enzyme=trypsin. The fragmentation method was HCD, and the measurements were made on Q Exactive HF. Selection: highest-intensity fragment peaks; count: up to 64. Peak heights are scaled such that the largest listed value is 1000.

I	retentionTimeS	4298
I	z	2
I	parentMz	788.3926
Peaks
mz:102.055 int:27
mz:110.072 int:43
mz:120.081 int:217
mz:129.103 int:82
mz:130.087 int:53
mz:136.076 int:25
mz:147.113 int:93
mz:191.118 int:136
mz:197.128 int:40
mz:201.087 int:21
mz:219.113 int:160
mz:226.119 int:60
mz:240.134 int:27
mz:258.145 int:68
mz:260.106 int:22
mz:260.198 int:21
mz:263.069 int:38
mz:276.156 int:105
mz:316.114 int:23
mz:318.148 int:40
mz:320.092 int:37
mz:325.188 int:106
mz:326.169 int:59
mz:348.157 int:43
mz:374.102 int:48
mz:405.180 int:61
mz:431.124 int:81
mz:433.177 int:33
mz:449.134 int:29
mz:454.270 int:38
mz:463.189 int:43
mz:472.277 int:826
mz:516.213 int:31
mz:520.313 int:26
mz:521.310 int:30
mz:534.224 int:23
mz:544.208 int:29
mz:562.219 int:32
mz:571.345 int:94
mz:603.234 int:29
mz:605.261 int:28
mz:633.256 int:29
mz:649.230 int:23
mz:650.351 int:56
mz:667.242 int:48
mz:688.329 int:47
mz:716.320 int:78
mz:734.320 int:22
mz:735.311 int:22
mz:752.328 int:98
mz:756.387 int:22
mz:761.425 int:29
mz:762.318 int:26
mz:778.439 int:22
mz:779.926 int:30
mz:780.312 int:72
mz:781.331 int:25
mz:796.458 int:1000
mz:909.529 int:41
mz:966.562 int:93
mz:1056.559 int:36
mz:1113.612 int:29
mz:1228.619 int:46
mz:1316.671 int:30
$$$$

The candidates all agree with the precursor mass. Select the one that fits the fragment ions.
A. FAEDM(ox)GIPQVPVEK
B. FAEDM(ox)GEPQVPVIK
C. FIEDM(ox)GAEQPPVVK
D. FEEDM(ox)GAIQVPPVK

Choose A, FAEDM(ox)GIPQVPVEK.

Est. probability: 99%
Fragment annotation: immonium E 102.055, immonium F 120.081, y1-H2O 129.103, y1-NH3 130.087, y1 147.113, a2 191.118, int(VP) 197.128, int(AE) 201.087, b2 219.113, int(PQ) 226.119, y2-H2O 258.145, int(DM(ox)) 263.069, y2 276.156, int(AED) 316.114, int(M(ox)GI) 318.148, int(DM(ox)G) 320.092, int(PQV) 325.188, int(PVE) 326.169, b3 348.157, int(DM(ox)GI) 433.177, int(EDM(ox)G) 449.134, y4-H2O 454.270, b4 463.189, y4 472.277, int(PQVPV) 521.310, y5 571.345, b6-H2O 649.230, int(PQVPVE) 650.351, b6 667.242, precursor-CH4SO 2+ 756.387, b7-H2O 762.318, y7-H2O 778.439, y7 796.458, y9 966.562, y10 1113.612, y11 1228.619